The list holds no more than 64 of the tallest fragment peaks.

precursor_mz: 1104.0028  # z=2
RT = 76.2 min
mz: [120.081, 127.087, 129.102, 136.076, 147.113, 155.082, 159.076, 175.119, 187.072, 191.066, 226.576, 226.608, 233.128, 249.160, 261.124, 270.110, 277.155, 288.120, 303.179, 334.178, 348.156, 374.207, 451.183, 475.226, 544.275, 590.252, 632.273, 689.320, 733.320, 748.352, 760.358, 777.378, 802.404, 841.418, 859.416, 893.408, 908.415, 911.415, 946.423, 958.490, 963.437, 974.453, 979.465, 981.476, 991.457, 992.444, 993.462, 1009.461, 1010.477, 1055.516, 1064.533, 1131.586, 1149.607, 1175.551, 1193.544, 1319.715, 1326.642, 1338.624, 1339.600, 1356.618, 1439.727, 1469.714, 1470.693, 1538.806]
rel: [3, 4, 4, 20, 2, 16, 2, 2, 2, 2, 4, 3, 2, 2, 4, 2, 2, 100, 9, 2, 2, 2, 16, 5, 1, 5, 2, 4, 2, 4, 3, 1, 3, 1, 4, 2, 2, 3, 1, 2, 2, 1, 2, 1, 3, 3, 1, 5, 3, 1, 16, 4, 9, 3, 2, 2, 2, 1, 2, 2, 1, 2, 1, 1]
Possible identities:
- YLGPFSENTPSYLTGEYPGD (near certain, 99%)
PTMs: none | Theoretical neutral mass: 2205.9742 Da | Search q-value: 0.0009 | Specificity: one end was not made by the enzyme | Stretches of unproven order: Y1-L2, P4-N8, P10-S11, T14-E16, G19-D20
Annotation: 120.081 (immonium F) | 127.087 (int(GP-28)) | 136.076 (immonium Y) | 155.082 (int(GP)) | 159.076 (int(TG)) | 187.072 (int(GE)) | 191.066 (y_2) | 233.128 (int(YP-28)) | 249.160 (a_2) | 261.124 (int(YP)) | 270.110 (y_3-18) | 277.155 (b_2) | 288.120 (y_3) | 334.178 (b_3) | 348.156 (int(PSY)) | 451.183 (y_4) | 908.415 (b_8) | 991.457 (b_9-18) | 992.444 (b_9-17) | 1009.461 (b_9) | 1175.551 (b_11-18) | 1193.544 (b_11) | 1338.624 (b_12-18) | 1339.600 (b_12-17) | 1356.618 (b_12) | 1469.714 (b_13)

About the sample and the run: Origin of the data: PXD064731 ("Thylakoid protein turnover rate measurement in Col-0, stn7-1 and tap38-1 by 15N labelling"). The sample was obtained from Arabidopsis thaliana. The study asks how state transitions affect thylakoid protein turnover in Arabidopsis. In vivo 15N labelling was used to measure turnover rates in wild type Col-0 and in stn7-1 and tap38-1 knockout mutants, which are locked in State I and State II respectively. Only two wild-type runs, at labelling time points T0 and T1, are present here. Proteolysis was carried out with trypsin. Spectra were recorded on Orbitrap Exploris 240 using HCD fragmentation.